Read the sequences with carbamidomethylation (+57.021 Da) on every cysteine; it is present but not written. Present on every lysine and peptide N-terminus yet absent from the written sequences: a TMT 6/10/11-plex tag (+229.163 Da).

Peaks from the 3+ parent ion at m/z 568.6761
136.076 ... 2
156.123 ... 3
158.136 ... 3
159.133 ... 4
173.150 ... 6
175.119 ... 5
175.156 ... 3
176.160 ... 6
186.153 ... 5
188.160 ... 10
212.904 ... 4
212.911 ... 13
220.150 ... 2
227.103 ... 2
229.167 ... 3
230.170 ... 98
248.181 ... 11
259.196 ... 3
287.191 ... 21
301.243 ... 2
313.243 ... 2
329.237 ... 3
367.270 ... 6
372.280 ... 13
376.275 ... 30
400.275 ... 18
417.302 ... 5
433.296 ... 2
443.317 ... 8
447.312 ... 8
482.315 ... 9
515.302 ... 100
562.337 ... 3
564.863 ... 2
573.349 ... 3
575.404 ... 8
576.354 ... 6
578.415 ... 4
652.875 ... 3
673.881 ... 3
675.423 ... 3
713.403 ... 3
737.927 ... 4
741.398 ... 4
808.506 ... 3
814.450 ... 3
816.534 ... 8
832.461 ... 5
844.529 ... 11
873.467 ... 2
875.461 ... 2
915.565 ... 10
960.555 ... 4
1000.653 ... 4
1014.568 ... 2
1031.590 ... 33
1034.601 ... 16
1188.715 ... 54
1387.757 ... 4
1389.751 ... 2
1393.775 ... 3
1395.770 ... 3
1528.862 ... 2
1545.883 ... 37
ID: GLDPETEKK
Confidence: 99%
Formula: C67[13C]12H133N14[15N]3O23
Matched intensity: 47%
Bonds covered: 6 of 8
Precursor neutral mass: 1703.006 Da
Fragment assignments: whole tag = 230.170, a1 = 259.196, b1 = 287.191, y2(2+) = 367.270, a2 = 372.280, y1 = 376.275, b2 = 400.275, y4(2+) = 482.315, b3 = 515.302, y7(2+) = 652.875, a5 = 713.403, b5 = 741.398, internal PETEK = 814.450

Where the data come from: Proteolysis: trypsin. The instrument in this experiment was Q Exactive HF. Where isotope peaks gave a fragment's charge, it was converted to its singly charged m/z.